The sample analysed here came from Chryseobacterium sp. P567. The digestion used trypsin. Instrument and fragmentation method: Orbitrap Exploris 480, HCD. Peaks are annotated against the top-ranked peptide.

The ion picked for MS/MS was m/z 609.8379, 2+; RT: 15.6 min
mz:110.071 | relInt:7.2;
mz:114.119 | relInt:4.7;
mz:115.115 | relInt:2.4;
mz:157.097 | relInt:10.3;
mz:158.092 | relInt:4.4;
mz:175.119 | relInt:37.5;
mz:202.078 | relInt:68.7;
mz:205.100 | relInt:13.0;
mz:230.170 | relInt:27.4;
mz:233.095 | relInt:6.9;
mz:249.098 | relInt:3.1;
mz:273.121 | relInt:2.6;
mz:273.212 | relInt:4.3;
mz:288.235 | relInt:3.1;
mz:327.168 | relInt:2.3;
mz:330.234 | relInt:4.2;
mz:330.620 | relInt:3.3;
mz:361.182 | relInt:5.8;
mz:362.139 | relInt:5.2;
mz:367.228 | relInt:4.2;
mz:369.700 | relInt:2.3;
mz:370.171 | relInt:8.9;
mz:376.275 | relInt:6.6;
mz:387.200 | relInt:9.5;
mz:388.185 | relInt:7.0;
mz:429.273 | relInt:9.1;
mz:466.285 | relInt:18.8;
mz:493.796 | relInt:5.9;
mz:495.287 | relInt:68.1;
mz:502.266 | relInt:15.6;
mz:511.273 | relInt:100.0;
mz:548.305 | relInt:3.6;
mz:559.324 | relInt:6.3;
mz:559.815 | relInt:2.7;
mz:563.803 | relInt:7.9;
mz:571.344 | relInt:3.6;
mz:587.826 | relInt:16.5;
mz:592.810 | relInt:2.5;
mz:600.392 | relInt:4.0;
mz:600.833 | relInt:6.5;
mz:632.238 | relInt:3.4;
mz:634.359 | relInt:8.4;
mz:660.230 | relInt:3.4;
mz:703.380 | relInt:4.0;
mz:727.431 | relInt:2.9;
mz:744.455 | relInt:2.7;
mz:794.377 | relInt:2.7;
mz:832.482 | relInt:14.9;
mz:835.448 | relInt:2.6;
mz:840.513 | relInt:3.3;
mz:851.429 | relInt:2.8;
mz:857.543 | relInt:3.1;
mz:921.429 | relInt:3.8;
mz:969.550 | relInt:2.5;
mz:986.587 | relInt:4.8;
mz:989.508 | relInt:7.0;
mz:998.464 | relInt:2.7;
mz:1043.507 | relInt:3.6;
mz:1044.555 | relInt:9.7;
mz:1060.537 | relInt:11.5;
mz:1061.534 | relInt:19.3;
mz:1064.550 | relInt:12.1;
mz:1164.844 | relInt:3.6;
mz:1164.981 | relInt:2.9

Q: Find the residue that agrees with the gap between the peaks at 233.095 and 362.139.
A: A gap of 129.044 fits glutamate (E), residue mass 129.043.

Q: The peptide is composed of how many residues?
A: A total of 8 residues.

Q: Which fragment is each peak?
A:
175.119 y1
387.200 y3
744.455 y4
857.543 y5
429.273 y5 2+
986.587 y6
493.796 y6 2+
559.324 y7 2+
233.095 b2
362.139 b3
832.482 b5
1044.555 b7
158.092 y1-NH3
273.121 y2-NH3
370.171 y3-NH3
727.431 y4-NH3
840.513 y5-NH3
969.550 y6-NH3
205.100 a2
600.833 parent-H2O 2+
600.392 internal-ELK(tmt)
230.170 tag ion

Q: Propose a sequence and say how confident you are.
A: TMELK(tmt)PDR - 0.99